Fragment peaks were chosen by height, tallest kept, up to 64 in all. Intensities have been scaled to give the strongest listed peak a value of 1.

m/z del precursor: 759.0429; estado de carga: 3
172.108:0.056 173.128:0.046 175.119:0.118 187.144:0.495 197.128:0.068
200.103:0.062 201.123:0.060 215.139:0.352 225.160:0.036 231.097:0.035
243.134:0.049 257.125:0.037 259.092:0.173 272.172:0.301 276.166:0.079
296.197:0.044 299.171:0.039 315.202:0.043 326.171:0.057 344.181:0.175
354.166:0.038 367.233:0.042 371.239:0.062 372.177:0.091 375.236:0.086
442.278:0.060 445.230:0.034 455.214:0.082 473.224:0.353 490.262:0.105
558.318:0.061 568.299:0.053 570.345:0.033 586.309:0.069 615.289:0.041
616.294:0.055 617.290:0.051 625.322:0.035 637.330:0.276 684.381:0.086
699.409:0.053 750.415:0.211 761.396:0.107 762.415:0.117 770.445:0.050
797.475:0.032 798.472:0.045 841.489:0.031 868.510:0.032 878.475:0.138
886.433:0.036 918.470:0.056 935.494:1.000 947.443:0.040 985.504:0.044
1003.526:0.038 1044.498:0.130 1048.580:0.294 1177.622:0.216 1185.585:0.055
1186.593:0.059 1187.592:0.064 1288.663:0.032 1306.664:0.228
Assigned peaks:
  175.119 y1 +R
  272.172 y2 +P
  371.239 y3 +V
  442.278 y4 +A
  570.345 y5 +Q
  684.381 y6 +N
  797.475 y7 +L
  868.510 y8 +A
  1185.585 y11 +DSD
  200.103 b2 +[+57.0215]-AA
  257.125 b3 +G
  615.289 b6 +MNL
  172.108 a2
  299.171 internal ALN
  1186.593 y11 isotope
  1187.592 y11 2nd isotope
Best hit: [+57.0215]-AAGMNLFQTVDSDALNQAVPR (70%)
Observed mass: 2274.107 Da

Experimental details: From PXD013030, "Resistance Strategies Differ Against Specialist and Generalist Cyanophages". Sample conditions: organism: Synechococcus; treatment: cyanophage infection. Protease: trypsin. Instrument and fragmentation method: Q Exactive, HCD.